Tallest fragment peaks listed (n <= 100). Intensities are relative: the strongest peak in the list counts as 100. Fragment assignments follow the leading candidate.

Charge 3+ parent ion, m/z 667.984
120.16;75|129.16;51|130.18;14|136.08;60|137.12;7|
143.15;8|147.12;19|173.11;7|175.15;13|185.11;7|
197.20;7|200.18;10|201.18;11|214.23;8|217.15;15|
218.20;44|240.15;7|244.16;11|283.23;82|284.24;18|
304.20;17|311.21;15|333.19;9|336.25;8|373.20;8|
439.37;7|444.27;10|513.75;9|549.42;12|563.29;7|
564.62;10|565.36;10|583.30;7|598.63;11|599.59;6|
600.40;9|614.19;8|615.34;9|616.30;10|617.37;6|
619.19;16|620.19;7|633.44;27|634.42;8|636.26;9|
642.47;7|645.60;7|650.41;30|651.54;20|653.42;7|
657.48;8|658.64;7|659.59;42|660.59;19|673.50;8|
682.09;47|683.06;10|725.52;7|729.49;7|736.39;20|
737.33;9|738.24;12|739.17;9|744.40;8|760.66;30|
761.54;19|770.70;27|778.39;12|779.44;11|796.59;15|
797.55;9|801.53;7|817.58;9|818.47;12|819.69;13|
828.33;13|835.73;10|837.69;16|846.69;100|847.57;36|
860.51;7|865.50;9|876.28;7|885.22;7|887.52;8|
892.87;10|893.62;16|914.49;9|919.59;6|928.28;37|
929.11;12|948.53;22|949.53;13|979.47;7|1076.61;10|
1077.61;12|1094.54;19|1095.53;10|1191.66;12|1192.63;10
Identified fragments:
  147.12 y1
  218.20 y2
  333.19 y3
  549.42 y5
  650.41 y6
  778.39 y7
  948.53 y9
  1076.61 y10
  1191.66 y11
  760.66 y14(2+)
  846.69 y16(2+)
  928.28 y17(2+)
  311.21 b2
  835.73 b15(2+)
  892.87 b16(2+)
  129.16 y1-18
  200.18 y2-18
  201.18 y2-17
  444.27 y4-18
  283.23 a2
  120.16 immonium F
  136.08 immonium Y
  949.53 y9 iso1
  1192.63 y11 iso1
Sequence: FYGDAEKDKGIQTSEDAK (0.99)
Elemental formula: C86H132N22O33
Intensity explained: 43%
Bonds covered: 12 of 17
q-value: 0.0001
Measured neutral mass: 2000.930 Da

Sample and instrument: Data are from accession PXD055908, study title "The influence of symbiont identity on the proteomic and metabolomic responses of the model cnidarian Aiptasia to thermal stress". Organism: Exaiptasia diaphana. Experimental condition: material: host tissue fraction (symbionts removed). Digested with trypsin. Precursors were fragmented using HCD; instrument: Orbitrap Fusion Lumos. Fragment tolerance: 0.5 m/z.